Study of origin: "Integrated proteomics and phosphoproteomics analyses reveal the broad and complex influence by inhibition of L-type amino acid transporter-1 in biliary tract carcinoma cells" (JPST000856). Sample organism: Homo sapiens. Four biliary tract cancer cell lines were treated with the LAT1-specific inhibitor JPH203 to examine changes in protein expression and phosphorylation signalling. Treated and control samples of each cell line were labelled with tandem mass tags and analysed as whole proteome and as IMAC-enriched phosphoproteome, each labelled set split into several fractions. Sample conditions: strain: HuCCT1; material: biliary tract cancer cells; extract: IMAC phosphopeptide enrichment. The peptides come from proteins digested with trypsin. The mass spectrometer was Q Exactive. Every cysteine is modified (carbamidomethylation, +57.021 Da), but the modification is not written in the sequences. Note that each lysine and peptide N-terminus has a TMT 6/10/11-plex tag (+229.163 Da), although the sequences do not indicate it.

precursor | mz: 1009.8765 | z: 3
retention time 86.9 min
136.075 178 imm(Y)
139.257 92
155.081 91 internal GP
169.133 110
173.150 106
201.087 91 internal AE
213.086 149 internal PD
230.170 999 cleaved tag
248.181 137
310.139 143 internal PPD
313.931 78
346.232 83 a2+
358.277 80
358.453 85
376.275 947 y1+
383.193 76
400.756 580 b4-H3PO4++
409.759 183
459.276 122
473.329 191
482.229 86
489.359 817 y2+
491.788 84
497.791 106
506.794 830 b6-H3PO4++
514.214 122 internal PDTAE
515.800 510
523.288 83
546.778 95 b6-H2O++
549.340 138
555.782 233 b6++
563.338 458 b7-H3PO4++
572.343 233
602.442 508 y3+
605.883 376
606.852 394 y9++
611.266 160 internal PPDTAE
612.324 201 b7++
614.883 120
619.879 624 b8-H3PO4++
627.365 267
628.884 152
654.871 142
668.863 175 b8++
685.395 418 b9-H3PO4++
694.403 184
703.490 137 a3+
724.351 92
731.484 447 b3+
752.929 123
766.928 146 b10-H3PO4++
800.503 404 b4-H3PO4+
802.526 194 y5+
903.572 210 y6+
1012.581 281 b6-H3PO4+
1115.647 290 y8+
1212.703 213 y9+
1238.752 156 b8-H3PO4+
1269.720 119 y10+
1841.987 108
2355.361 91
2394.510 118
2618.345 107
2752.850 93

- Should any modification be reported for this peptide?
  Modified: yes (phosphorylation on S4).

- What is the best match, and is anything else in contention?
  GSKS[Phospho]PDLLMYQGPPDTAEIIK
Confidence in the match: good, 95%

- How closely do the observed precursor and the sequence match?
  Theoretical m/z = 1009.8742, thus error = +2.3 ppm.

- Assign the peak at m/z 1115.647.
  That's y8+ at m/z 1115.647, in other words the last 8 residues (PDTAEIIK), charge 1+.